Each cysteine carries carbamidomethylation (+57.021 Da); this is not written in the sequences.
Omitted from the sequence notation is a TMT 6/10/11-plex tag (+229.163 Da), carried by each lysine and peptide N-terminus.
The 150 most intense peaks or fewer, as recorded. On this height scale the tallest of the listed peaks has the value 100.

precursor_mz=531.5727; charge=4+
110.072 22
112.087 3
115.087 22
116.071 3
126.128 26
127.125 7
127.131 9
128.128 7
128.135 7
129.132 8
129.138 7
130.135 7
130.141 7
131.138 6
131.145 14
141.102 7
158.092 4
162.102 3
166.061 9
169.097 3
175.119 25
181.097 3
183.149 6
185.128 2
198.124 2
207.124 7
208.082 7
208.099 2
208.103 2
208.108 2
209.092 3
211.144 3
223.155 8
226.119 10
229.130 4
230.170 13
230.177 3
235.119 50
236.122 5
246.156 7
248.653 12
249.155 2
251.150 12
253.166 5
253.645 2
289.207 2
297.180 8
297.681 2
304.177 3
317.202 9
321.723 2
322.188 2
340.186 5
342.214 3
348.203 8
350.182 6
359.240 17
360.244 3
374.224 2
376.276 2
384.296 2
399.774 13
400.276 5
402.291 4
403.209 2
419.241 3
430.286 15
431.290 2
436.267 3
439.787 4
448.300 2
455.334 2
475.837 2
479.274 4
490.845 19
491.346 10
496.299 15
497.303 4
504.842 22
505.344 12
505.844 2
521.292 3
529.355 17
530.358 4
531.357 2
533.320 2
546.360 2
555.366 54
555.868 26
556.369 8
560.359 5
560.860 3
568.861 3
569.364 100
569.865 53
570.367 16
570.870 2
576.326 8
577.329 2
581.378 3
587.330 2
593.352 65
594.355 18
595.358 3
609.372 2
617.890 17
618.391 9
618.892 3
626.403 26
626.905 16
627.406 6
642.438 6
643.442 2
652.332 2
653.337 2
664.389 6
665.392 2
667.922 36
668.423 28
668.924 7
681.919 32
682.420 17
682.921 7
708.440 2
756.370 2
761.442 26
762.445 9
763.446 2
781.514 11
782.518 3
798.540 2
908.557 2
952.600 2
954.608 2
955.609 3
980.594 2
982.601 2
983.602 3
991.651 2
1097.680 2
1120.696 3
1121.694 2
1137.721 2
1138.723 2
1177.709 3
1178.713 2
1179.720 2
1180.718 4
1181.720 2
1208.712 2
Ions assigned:
y1 +R: 175.12
y2 +A: 246.16
y3 +L: 359.24
y4 +H: 496.30
y4^2+: 248.65
y5 +P: 593.35
y5^2+: 297.18
y6 +A: 664.39
y7 +P: 761.44
b1 +S: 317.20
b2 +I: 430.29
b3 +V: 529.36
b4 +I: 642.44
b5 +R: 798.54
b5^2+: 399.77
b6^2+ +P: 448.30
b7^2+ +L: 504.84
b8 +E: 1137.72
b8^2+: 569.36
b9^2+ +P: 617.89
b10^2+ +Q: 681.92
y1-17: 158.09
y2-17: 229.13
y3-17: 342.21
y4-17: 479.27
y5-17: 576.33
b5-17: 781.51
b6-17^2+: 439.79
b7-17: 991.65
b8-17: 1120.70
b8-18^2+: 560.36
b9-17^2+: 609.37
a1: 289.21
a2: 402.29
int. PA-28: 141.10
int. PA: 169.10
int. PL-28: 183.15
int. LA: 185.13
int. PQ-28: 198.12
int. PH-28: 207.12
int. PL: 211.14
int. HL-28: 223.16
int. PQ: 226.12
int. PH: 235.12
int. HL: 251.15
int. HLA: 322.19
int. PLE: 340.19
int. PHL: 348.20
int. PAPH: 403.21
int. APHL: 419.24
int. PAPHLA: 587.33
Imm-H: 110.07
Imm-R-17: 112.09
tag ion: 230.17
reporter: 126.13
reporter: 127.13
reporter: 127.13
reporter: 128.13
reporter: 128.14
reporter: 129.13
reporter: 129.14
reporter: 130.14
reporter: 130.14
reporter: 131.14
reporter: 131.15
int. PH iso1: 236.12
y4^2+ iso1: 249.16
y5^2+ iso1: 297.68
y3 iso1: 360.24
b5^2+ iso1: 400.28
b2 iso1: 431.29
y4 iso1: 497.30
b7^2+ iso1: 505.34
b7^2+ iso2: 505.84
b3 iso1: 530.36
b3 iso2: 531.36
b8-18^2+ iso1: 560.86
b8^2+ iso1: 569.87
b8^2+ iso2: 570.37
b8^2+ iso3: 570.87
y5-17 iso1: 577.33
y5 iso1: 594.36
y5 iso2: 595.36
b9^2+ iso1: 618.39
b9^2+ iso2: 618.89
b4 iso1: 643.44
y6 iso1: 665.39
b10^2+ iso1: 682.42
b10^2+ iso2: 682.92
y7 iso1: 762.45
y7 iso2: 763.45
b5-17 iso1: 782.52
b8-17 iso1: 1121.69
b8 iso1: 1138.72
Ranked matches:
1. SIVIRPLEPQPAPHLAR [very high, 99%]
Modifications: only the fixed ones; Chemical formula: C94[13C]4H164N27[15N]O24; Calculated monoisotopic mass: 2122.2578 Da; Bonds covered: 16 of 16; From protein: 116 kDa U5 small nuclear ribonucleoprotein component (EFTUD2, Q15029); Protein positions: 915-931; Order not fixed by the main ion series: none

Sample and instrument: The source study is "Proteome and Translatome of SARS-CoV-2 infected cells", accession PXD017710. In terms of species, the sample is from Homo sapiens. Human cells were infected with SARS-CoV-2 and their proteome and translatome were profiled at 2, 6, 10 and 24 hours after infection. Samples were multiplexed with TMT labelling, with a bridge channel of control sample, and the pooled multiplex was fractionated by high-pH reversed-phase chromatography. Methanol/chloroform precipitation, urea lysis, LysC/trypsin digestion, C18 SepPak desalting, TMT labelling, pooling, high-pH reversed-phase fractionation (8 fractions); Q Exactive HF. Digestion enzyme: trypsin. The instrument in this experiment was Q Exactive HF; ions were fragmented by HCD.